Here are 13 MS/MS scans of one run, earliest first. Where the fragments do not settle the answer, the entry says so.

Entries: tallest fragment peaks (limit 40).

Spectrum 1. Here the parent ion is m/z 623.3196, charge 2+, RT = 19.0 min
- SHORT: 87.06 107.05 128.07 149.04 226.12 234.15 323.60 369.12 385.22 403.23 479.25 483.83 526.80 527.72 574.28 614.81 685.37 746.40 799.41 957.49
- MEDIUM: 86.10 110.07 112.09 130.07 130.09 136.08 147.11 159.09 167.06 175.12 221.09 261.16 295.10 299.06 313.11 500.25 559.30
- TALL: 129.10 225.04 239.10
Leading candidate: RVEN[Deamidated]GKNWNK
Posterior probability: 99%
Modifications: deamidation on N4; Intensity explained: 29%; Backbone bonds with an ion: 6 of 9; Measured neutral mass: 1244.625 Da
Peaks accounted for: y1 = 147.11 | y2 = 261.16 | y6 = 746.40 | b3 = 385.22 | b4 = 500.25 | b6 = 685.37 | b7 = 799.41 | y1-H2O = 129.10 | y1-NH3 = 130.09 | precursor-NH3^2+ = 614.81 | imm(N) = 87.06 | imm(R-NH3) = 112.09 | imm(W) = 159.09

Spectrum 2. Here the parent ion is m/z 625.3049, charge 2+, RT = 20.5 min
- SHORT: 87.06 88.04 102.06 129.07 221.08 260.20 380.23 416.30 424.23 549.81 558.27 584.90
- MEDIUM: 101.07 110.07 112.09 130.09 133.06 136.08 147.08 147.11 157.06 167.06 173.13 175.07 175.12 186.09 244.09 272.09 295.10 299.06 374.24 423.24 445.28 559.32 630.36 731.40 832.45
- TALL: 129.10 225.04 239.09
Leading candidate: SSDQTTANANIK
Posterior probability: 99%
Modifications: none; Intensity explained: 40%; Backbone bonds with an ion: 9 of 11; Measured neutral mass: 1248.595 Da; Cleavage: one end was not made by the enzyme
Peaks accounted for: y1 = 147.11 | y2 = 260.20 | y3 = 374.24 | y4 = 445.28 | y5 = 559.32 | y6 = 630.36 | y7 = 731.40 | y8 = 832.45 | b2 = 175.07 | y1-H2O = 129.10 | y1-NH3 = 130.09 | b2-H2O = 157.06 | b3-H2O = 272.09 | a2 = 147.08 | imm(N) = 87.06 | imm(D) = 88.04 | imm(Q) = 101.07

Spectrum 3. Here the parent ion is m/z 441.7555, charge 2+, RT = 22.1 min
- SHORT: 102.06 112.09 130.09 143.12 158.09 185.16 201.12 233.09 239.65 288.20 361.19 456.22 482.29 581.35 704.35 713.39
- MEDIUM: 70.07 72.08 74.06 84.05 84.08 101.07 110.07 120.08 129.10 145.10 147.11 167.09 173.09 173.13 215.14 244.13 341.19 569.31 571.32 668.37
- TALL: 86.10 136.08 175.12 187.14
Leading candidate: TLVIDH[Carbamidomethyl]K
Posterior probability: 75%
Measured neutral mass: 881.496 Da
Peaks accounted for: y1 = 147.11 | y2 = 341.19 | y3 = 456.22 | y4 = 569.31 | y5 = 668.37 | b2 = 215.14 | y1-H2O = 129.10 | y1-NH3 = 130.09 | a1 = 74.06 | a2 = 187.14 | imm(V) = 72.08 | imm(K-NH3) = 84.08 | imm(L/I) = 86.10 | imm(H) = 110.07

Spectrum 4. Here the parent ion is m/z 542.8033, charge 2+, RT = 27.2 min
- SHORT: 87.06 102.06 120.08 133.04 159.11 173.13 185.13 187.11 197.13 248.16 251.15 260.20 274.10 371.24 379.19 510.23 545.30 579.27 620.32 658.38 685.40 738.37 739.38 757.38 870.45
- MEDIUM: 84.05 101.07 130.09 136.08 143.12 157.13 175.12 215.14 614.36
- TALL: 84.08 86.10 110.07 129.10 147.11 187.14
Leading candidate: TLIHTD[Carbamidomethyl]VTK
Posterior probability: 70%
Measured neutral mass: 1083.592 Da
Peaks accounted for: y1 = 147.11 | y2 = 248.16 | y5 = 620.32 | y6 = 757.38 | y6^2+ = 379.19 | y7 = 870.45 | b2 = 215.14 | b6 = 738.37 | y1-H2O = 129.10 | y1-NH3 = 130.09 | y6-H2O = 739.38 | b2-H2O = 197.13 | a2 = 187.14 | internal TD[Carbamidomethyl] = 274.10 | imm(K-NH3) = 84.08 | imm(L/I) = 86.10 | imm(H) = 110.07

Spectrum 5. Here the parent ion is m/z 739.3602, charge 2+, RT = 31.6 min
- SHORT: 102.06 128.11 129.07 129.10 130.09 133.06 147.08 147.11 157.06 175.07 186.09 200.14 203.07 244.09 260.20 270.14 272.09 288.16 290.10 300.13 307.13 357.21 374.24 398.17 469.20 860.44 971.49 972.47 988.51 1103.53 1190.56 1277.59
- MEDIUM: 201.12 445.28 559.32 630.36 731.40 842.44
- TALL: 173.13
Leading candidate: SISSDQT[Formyl]TANANIK
Posterior probability: 85%
Modifications: formylation on T7; Intensity explained: 91%; Backbone bonds with an ion: 12 of 13; Measured neutral mass: 1476.706 Da
Peaks accounted for: y1 = 147.11 | y2 = 260.20 | y3 = 374.24 | y4 = 445.28 | y5 = 559.32 | y6 = 630.36 | y7 = 731.40 | y8 = 860.44 | y9 = 988.51 | y10 = 1103.53 | y11 = 1190.56 | y12 = 1277.59 | b2 = 201.12 | b3 = 288.16 | y1-H2O = 129.10 | y1-NH3 = 130.09 | y3-NH3 = 357.21 | y8-H2O = 842.44 | b3-H2O = 270.14 | a2 = 173.13 | internal SS-CO = 147.08 | internal SS-H2O = 157.06 | internal SS = 175.07 | internal AN = 186.09 | internal SD = 203.07 | internal DQ = 244.09 | internal SSD-H2O = 272.09 | internal SSD = 290.10 | internal NAN = 300.13

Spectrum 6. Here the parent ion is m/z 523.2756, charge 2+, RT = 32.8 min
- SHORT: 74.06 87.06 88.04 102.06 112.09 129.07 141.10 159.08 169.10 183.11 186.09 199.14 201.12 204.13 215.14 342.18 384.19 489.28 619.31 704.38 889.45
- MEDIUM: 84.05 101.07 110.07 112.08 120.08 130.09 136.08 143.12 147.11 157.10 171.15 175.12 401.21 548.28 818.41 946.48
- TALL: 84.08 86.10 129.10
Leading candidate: VGANK[Formyl]FPER
Posterior probability: 90%
Modifications: formylation on K5; Intensity explained: 41%; Backbone bonds with an ion: 7 of 8; Measured neutral mass: 1044.537 Da
Peaks accounted for: y1 = 175.12 | y3 = 401.21 | y4 = 548.28 | y5 = 704.38 | y6 = 818.41 | y7 = 889.45 | y8 = 946.48 | b2 = 157.10 | b4 = 342.18 | y3-NH3 = 384.19 | a2 = 129.10 | imm(E-H2O) = 84.05 | imm(N) = 87.06 | imm(E) = 102.06 | imm(R-NH3) = 112.09 | imm(F) = 120.08

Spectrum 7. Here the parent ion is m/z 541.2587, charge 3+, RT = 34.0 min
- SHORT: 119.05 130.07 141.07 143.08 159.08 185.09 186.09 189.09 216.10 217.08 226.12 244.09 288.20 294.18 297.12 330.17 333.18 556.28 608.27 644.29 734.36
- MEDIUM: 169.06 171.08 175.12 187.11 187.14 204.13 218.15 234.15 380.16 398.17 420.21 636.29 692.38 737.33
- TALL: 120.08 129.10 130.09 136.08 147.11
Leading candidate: EGQTIDVAATSESN[Deamidated]AK
Posterior probability: 90%
Modifications: deamidation on N14; Intensity explained: 43%; Backbone bonds with an ion: 7 of 15; Measured neutral mass: 1620.754 Da
Peaks accounted for: y1 = 147.11 | y2 = 218.15 | y3 = 333.18 | y4 = 420.21 | y6 = 636.29 | y7 = 737.33 | b6 = 644.29 | y1-H2O = 129.10 | y1-NH3 = 130.09 | b2-H2O = 169.06 | b3-H2O = 297.12 | b4-H2O = 398.17 | a2 = 159.08 | internal TID = 330.17

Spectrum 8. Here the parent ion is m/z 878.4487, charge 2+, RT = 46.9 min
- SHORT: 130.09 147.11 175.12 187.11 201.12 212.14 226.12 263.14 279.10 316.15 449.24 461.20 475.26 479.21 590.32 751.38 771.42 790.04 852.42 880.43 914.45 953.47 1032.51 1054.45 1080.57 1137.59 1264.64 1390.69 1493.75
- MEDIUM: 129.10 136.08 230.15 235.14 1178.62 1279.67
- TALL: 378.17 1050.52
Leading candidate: VYDVTKPTTFENVSR
Posterior probability: 99%
Modifications: none; Intensity explained: 77%; Backbone bonds with an ion: 9 of 14; Measured neutral mass: 1754.883 Da; Cleavage: one end was not made by the enzyme
Peaks accounted for: y1 = 175.12 | y4 = 475.26 | y7 = 852.42 | y8 = 953.47 | y9 = 1050.52 | y10 = 1178.62 | y11 = 1279.67 | b2 = 263.14 | b3 = 378.17 | y9-H2O = 1032.51 | a2 = 235.14 | internal VS = 187.11 | internal VT = 201.12 | internal TK-H2O = 212.14 | internal TK = 230.15 | internal YD = 279.10 | internal DVT = 316.15 | internal YDVT = 479.21 | imm(Y) = 136.08

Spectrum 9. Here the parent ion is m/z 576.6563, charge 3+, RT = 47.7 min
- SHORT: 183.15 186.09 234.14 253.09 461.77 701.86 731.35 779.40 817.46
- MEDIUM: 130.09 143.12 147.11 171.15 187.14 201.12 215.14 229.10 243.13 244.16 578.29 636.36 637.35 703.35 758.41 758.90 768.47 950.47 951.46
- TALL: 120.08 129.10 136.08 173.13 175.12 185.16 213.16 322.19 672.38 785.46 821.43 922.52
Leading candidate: LVLEVS[Formyl]HHLGQNVVR
Posterior probability: 85%
Modifications: formylation on S6; Intensity explained: 46%; Backbone bonds with an ion: 7 of 14; Measured neutral mass: 1726.947 Da
Peaks accounted for: y1 = 175.12 | y6 = 672.38 | y7 = 785.46 | y8 = 922.52 | y8^2+ = 461.77 | y11^2+ = 637.35 | y12^2+ = 701.86 | y13^2+ = 758.41 | b2 = 213.16 | a2 = 185.16 | internal GQ = 186.09 | internal LE-CO = 215.14 | internal LE = 243.13 | internal S[Formyl]H = 253.09

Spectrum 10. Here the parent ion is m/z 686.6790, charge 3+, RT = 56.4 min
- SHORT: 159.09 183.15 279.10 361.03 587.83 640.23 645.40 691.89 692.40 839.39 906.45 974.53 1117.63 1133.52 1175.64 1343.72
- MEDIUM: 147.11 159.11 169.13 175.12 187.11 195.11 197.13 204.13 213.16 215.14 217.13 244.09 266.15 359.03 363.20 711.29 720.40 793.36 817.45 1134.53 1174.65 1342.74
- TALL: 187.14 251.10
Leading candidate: DYQDPPPAPFID[Carbamidomethyl]GAELKK
Posterior probability: 30%
Other contenders: DYQDPPPAPFIDGAE[Carbamidomethyl]LKK 5%
Measured neutral mass: 2057.015 Da
Peaks accounted for (best match): y1 = 147.11 | y6 = 645.40 | y7 = 817.45 | y10 = 1174.65 | y10^2+ = 587.83 | y12 = 1342.74 | y13^2+ = 720.40 | b2 = 279.10 | a2 = 251.10 | internal PPA = 266.15 | internal PPPA = 363.20

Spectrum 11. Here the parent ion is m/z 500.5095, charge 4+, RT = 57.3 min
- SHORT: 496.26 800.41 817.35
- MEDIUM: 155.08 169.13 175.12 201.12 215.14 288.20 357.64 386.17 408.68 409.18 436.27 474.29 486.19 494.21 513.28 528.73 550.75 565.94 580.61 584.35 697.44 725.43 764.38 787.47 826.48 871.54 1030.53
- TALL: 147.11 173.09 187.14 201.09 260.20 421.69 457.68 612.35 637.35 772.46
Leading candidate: AEVKFEGDTLVNRIELK plus a calcium ion in place of two protons (+37.947 Da), site not determined
Posterior probability: 40%
Measured neutral mass: 1998.009 Da
Peaks accounted for: y1 = 147.11 | y2 = 260.20 | y6 = 772.46 | y7 = 871.54 | y7^2+ = 436.27 | b8^2+ = 457.68 | b15^3+ = 580.61 | precursor-NH3^4+ = 496.26 | internal NRIE = 513.28

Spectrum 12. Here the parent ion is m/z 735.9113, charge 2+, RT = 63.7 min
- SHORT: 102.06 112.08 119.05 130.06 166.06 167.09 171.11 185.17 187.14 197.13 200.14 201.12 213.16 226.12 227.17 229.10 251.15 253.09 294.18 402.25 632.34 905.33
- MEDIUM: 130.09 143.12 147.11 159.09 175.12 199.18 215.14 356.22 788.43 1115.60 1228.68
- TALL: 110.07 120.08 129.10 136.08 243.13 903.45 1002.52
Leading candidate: IELLVDK[Formyl]TENLR
Posterior probability: 90%
Modifications: formylation on K7; Intensity explained: 49%; Backbone bonds with an ion: 8 of 11; Measured neutral mass: 1469.808 Da
Peaks accounted for: y1 = 175.12 | y3 = 402.25 | y5 = 632.34 | y6 = 788.43 | y7 = 903.45 | y8 = 1002.52 | y9 = 1115.60 | y10 = 1228.68 | b2 = 243.13 | b3 = 356.22 | a2 = 215.14 | internal LV-CO = 185.17 | internal LL-CO = 199.18 | internal LV = 213.16 | internal LL = 227.17 | imm(E) = 102.06

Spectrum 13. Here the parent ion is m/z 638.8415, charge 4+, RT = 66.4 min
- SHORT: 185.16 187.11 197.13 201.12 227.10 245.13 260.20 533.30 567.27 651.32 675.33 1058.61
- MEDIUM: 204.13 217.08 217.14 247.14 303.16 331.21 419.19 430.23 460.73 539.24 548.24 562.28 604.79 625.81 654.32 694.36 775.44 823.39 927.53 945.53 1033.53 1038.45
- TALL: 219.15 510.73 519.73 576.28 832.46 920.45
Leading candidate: ELRDHADSNIVIMLIGNKTD[Carbamidomethyl]LK
Posterior probability: 65%
Measured neutral mass: 2551.337 Da
Peaks accounted for: y2 = 260.20 | y4 = 533.30 | y6 = 775.44 | y7 = 832.46 | y8 = 945.53 | y9 = 1058.61 | b5 = 651.32 | b7^2+ = 419.19 | b9 = 1038.45 | b9^2+ = 519.73 | b10^2+ = 576.28 | b11^2+ = 625.81 | y8-H2O = 927.53 | b9-H2O^2+ = 510.73 | b10-H2O^2+ = 567.27 | internal IM-CO = 217.14 | internal IM = 245.13

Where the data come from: The sample under study is from Arabidopsis thaliana. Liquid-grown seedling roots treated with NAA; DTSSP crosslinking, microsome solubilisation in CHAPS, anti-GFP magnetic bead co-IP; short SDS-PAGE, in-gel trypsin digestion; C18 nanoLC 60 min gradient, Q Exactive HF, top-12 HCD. Conditions of this sample: strain: Col-0; material: roots; treatment: naphthyl acetic acid; dose: 5 µM; time: 3 days after treatment (17 days growth); medium: 0.3x Murashige and Skoog, 1% sucrose, liquid; extract: anti-GFP co-immunoprecipitation of crosslinked microsomes. Proteins were cut into peptides with trypsin.